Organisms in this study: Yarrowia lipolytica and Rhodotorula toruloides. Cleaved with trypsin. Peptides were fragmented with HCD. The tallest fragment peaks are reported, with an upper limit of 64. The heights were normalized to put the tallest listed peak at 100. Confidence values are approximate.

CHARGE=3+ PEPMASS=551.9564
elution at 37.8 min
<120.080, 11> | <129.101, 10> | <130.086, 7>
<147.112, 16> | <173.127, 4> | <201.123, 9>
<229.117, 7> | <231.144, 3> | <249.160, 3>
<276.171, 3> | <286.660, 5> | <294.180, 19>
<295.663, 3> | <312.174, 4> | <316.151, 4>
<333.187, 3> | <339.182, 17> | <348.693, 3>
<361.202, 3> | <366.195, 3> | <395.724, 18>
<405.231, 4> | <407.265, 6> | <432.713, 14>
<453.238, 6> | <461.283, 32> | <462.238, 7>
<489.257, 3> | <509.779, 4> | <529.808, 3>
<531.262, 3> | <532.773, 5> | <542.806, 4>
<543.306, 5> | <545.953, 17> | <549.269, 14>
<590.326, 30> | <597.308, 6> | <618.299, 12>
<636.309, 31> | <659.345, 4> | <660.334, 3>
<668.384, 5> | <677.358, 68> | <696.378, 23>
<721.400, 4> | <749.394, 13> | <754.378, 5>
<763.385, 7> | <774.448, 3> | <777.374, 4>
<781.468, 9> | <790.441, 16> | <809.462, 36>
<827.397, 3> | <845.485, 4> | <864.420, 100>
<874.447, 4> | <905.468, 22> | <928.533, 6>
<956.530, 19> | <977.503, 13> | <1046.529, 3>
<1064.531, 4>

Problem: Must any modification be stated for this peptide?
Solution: No, none to report.

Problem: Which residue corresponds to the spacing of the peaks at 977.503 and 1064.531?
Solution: Delta = 87.028; match: serine (S) (residue mass 87.032).

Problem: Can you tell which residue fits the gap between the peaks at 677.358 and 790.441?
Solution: Between the peaks lies a gap of 113.083, matching leucine or isoleucine (L/I), for which the residue mass is 113.084.

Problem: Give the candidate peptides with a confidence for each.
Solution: SRAFSSLDLSEGTRK (confidence 99%)

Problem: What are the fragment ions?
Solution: 147.112 [y1]; 461.283 [y4]; 231.144 [y4++]; 590.326 [y5]; 295.663 [y5++]; 677.358 [y6]; 339.182 [y6++]; 790.441 [y7]; 395.724 [y7++]; 905.468 [y8]; 453.238 [y8++]; 509.779 [y9++]; 636.309 [b6]; 749.394 [b7]; 864.420 [b8]; 432.713 [b8++]; 977.503 [b9]; 489.257 [b9++]; 1064.531 [b10]; 532.773 [b10++]; 754.378 [b14++]; 129.101 [y1-H2O]; 130.086 [y1-NH3]; 286.660 [y5-H2O++]; 659.345 [y6-H2O]; 660.334 [y6-NH3]; 531.262 [b5-H2O]; 618.299 [b6-H2O]; 366.195 [b7-H2O++]; 1046.529 [b10-H2O]; 721.400 [a7]; 545.953 [precursor-H2O+++]; 173.127 [int SL-CO]; 201.123 [int SL]; 229.117 [int LD]; 316.151 [int SLD]; 120.080 [imm F]

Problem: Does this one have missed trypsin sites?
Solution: 2: after R2 and R14.

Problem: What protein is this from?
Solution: ATP-dependent RNA helicase (RHTO0S_02e02652g, A0A061AME2, Rhodotorula toruloides), residues 128 to 142; it is shared, with other genes numbering 3.

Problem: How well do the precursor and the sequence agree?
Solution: Referenced to the computed m/z of 551.9567, the error is -0.5 ppm.